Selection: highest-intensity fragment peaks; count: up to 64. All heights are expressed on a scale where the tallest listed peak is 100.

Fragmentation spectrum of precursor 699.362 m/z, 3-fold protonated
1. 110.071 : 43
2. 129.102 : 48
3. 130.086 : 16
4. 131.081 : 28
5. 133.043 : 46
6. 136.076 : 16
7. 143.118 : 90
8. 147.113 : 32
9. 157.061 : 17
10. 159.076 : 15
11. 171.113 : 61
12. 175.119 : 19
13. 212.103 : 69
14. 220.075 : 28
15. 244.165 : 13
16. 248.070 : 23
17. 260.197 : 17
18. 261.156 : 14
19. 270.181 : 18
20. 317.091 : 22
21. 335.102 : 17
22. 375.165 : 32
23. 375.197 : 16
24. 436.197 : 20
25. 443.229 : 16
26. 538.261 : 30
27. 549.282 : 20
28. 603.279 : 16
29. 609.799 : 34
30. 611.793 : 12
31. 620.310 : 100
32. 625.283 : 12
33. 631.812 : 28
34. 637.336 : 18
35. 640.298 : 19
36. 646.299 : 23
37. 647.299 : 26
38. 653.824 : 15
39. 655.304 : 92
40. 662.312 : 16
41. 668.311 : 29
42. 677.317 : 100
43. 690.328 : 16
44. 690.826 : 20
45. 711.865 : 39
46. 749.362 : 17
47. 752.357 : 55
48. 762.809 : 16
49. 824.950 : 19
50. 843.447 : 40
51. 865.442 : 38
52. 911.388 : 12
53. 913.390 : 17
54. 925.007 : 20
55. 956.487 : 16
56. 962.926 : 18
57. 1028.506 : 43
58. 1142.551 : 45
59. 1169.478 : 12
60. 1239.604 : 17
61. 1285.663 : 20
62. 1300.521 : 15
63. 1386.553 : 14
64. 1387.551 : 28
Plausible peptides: {"C(cam)SSILIHGKEQPLDEELK": 0.90}
Mods: carbamidomethylation on C1 | Theoretical neutral mass: 2095.0620 Da | Protein's organism: Bos taurus | Precursor neutral mass: 2095.064 Da | Order not shown by the fragments: C1-S2, G8-Q11, P12-E16
Annotation:
147.113,y1
260.197,y2
843.447,y7
1285.663,y11
711.865,y12++
824.950,y14++
925.007,y16++
248.070,b2
335.102,b3
129.102,y1-H2O
130.086,y1-NH3
317.091,b3-H2O
133.043,a1
220.075,a2
110.071,imm(H)
Apparently also in the isolation window: AVVLTSHSMEEC(cam)EALC(cam)TR, charge 3, m/z 698.32; its peaks: b2 171.113, y1 175.119, b3 270.181, y3 436.197, y4 549.282, y6 749.362

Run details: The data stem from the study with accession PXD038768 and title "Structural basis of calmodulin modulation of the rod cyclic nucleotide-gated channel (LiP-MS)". Derived from Bos taurus. Conditions of this sample: material: rod outer segment membranes. Proteolysis was carried out with trypsin. Spectra were acquired by HCD fragmentation; the instrument was Orbitrap Exploris 480.